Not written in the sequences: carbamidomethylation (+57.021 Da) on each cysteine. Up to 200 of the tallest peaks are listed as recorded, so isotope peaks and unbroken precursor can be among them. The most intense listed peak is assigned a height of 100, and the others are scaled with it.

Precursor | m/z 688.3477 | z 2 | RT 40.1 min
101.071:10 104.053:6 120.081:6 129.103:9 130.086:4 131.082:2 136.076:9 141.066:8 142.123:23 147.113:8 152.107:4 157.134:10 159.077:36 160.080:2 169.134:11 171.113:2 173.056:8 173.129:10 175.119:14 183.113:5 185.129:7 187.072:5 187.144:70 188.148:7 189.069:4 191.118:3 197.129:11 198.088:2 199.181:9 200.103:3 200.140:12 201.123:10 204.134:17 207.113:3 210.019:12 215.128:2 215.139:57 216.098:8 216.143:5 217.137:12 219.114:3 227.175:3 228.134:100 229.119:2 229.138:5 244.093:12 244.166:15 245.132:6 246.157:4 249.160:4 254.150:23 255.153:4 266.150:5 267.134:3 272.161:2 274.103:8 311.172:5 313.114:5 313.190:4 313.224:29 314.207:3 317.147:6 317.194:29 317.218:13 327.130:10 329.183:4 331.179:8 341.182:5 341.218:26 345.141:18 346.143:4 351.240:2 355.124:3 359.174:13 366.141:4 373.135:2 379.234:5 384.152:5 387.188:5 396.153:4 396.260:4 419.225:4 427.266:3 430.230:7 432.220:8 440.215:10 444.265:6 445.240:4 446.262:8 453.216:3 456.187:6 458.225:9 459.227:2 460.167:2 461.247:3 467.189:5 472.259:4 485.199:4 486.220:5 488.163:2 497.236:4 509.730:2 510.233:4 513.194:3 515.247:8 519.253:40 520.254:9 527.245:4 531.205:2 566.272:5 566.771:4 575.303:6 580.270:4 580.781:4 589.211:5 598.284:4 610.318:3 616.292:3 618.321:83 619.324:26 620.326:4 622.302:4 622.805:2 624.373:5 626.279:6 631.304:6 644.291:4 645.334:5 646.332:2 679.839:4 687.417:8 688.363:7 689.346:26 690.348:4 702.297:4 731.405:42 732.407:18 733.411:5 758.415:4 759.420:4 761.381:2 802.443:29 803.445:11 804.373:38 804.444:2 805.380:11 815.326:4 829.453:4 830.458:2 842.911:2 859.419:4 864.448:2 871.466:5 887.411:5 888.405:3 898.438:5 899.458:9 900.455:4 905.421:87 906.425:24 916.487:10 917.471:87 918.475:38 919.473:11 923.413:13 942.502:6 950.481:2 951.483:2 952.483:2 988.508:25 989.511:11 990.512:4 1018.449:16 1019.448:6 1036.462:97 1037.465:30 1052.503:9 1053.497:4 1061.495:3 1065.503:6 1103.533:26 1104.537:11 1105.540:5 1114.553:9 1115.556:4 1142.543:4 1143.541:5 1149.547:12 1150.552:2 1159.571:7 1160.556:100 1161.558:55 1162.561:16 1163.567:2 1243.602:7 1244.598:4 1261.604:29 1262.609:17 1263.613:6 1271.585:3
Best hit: GGLIMTNNEELGK (0.90)
PTMs: none; Formula: C57H98N16O21S; Mass error: -0.3 ppm; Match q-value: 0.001; Source protein: Serine hydroxymethyltransferase (glyA, P77962); Protein's organism: Synechocystis sp.; Measured neutral mass: 1374.681 Da
Peak assignments: y1 = 147.113, y2 = 204.134, y3 = 317.218, y4 = 446.262, y5 = 575.303, b3 = 228.134, b4 = 341.218, b5 = 472.259, y1-H2O = 129.103, y1-NH3 = 130.086, y8-NH3 = 887.411, y9-NH3 = 1018.449, y9-NH3²⁺ = 509.730, y10-NH3²⁺ = 566.272, a3 = 200.140, a4 = 313.224, a5 = 444.265, parent-NH3²⁺ = 679.839, immonium M = 104.053, b3 isotope = 229.138, y10-NH3²⁺ isotope = 566.771, y9-NH3 isotope = 1019.448

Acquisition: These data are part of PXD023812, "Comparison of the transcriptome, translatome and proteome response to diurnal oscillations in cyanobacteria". Biological source: Synechocystis sp. PCC 6803 substr. GT-I. Sample details: strain: PCC 6803 substrain GT-I; material: cells; medium: BG-11; setting: turbidostat photobioreactor, artificial day-night light regime, 7% CO2. Cleavage enzyme: trypsin. Instrument = Q Exactive HF; fragmentation = HCD.